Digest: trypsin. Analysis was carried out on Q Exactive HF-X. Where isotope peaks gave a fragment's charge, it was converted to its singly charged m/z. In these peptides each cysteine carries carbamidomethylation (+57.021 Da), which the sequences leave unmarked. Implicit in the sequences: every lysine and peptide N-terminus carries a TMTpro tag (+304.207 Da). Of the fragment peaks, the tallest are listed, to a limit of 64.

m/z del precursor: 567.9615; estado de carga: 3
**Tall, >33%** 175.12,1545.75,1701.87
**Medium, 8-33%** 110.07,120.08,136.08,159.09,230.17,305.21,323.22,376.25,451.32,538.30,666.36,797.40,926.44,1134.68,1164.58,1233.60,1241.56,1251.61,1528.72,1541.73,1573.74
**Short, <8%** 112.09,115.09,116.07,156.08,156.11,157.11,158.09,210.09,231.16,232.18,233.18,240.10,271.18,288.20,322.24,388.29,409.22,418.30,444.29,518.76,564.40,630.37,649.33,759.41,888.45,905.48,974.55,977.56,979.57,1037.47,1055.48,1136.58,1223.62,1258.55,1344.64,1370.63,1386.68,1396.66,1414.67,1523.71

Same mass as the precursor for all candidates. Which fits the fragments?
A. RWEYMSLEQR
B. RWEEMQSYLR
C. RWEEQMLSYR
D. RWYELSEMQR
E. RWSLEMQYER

B, peptide RWEEMQSYLR. How many b and y ions match? 5 for A, 14 for B, 9 for C, 4 for D and 4 for E.

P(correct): 0.99
Peak assignments:
precursor 1701.87
y1 175.12
imm. Y 136.08
y9 1241.56
b7 1251.61
y7 926.44
y6 797.40
whole tag 305.21
b6 1164.58
imm. W 159.09
y5 666.36
b7-H2O 1233.60
y4 538.30
b8 1414.67
y2-NH3 271.18
y1-NH3 158.09
y8 1055.48
a7 1223.62
b2-NH3 630.37
a8 1386.68
b4-NH3 888.45
y2 288.20
imm. R-NH3 112.09
b4 905.48
a6 1136.58
y5-NH3 649.33
b8-H2O 1396.66
y8-H2O 1037.47
b3-NH3 759.41
b5²⁺ 518.76
b1²⁺ 231.16
y1-H2O 157.11